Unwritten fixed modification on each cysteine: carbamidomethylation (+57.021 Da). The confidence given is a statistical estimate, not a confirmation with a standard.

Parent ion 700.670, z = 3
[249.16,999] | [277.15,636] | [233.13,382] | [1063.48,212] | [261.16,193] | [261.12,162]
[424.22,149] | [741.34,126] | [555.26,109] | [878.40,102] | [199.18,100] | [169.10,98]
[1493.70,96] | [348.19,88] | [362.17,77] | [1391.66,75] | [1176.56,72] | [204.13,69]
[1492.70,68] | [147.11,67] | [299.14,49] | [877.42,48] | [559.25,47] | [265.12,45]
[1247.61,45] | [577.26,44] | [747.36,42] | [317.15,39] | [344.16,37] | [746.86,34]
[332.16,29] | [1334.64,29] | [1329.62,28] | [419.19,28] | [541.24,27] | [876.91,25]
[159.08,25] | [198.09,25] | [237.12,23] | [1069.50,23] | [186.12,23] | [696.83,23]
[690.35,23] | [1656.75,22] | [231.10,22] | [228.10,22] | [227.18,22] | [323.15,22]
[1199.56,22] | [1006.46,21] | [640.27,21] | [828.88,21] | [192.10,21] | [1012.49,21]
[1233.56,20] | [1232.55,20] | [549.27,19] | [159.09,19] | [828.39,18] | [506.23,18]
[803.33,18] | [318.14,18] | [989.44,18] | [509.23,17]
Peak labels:
ion	m/z
a2	249.16
b2	277.15
PY-CO internal	233.13
y9	1063.48
y3	261.16
PY internal	261.12
y4	424.22
y6	741.34
y5	555.26
y7	878.40
AP internal	169.10
y14 isotope	1493.70
b3	348.19
PYT internal	362.17
y13	1391.66
y10	1176.56
y2	204.13
y14	1492.70
y1	147.11
y16 2+ isotope	877.42
YT internal	265.12
y11	1247.61
PYTGSA internal	577.26
y14 2+ isotope	747.36
TGSA internal	317.15
PYT-H2O internal	344.16
y14 2+	746.86
APY internal	332.16
y12	1334.64
PYTG internal	419.19
y16 2+	876.91
TG internal	159.08
YT-CO internal	237.12
y2-H2O	186.12
GQH internal	323.15
y8	1006.46
y15 2+ isotope	828.88
imm W	159.09
y15 2+	828.39
PYTGS internal	506.23
GQHW internal	509.23
Assignment: YLAPYTGSAIGQHWMYGGK [very strong, 99%]
Chemical formula: C98H138N24O26S | Theoretical neutral mass: 2098.9935 Da | Backbone bonds with an ion: 17 of 18 | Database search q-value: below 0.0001

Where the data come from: Material from Microbacterium sp. was analysed. Recorded for this sample: strain: HG3. Digestion protease: trypsin. Acquisition was done on Q Exactive HF.